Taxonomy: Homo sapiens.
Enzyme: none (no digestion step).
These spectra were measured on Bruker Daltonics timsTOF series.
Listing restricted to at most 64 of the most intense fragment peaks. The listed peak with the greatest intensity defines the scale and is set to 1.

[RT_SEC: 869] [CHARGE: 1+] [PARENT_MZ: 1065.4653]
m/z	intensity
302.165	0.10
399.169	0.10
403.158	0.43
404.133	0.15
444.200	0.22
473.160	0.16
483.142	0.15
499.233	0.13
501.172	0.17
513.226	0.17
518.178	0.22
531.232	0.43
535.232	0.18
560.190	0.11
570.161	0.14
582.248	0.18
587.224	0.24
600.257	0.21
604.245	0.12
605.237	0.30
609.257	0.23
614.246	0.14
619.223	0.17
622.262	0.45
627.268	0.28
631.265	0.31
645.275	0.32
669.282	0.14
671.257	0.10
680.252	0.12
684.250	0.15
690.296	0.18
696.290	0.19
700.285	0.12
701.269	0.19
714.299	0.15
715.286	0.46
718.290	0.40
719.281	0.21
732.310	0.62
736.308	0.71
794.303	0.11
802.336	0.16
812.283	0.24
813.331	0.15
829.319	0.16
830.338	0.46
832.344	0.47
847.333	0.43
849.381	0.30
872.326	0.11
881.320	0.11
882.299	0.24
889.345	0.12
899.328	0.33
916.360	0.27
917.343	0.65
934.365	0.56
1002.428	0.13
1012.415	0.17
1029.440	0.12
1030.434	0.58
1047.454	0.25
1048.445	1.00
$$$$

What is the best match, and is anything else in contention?
* SEINSNSDSL (confidence 99%)

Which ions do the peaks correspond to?
a3+ at 302.17 | int. NSNS at 403.16 | int. SNSD at 404.13 | b4+ at 444.20 | b5-H2O+ at 513.23 | b5+ at 531.23 | y5+ at 535.23 | y6-H2O+ at 604.25 | y6-NH3+ at 605.24 | y6+ at 622.26 | b6-H2O+ at 627.27 | b6+ at 645.28 | b7-H2O+ at 714.30 | b7-NH3+ at 715.29 | y7-H2O+ at 718.29 | y7-NH3+ at 719.28 | b7+ at 732.31 | y7+ at 736.31 | b8-H2O+ at 829.32 | y8-NH3+ at 832.34 | b8+ at 847.33 | y8+ at 849.38 | b9-H2O+ at 916.36 | b9-NH3+ at 917.34 | b9+ at 934.37 | p-H2O+ at 1047.45 | p-NH3+ at 1048.45

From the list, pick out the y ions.
y5, y6, y7 and y8.

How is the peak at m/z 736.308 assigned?
It is y7+ at m/z 736.308: the last 7 residues (NSNSDSL), charge 1+.

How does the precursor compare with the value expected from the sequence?
The deviation from the calculated m/z of 1065.4695 is -3.9 ppm.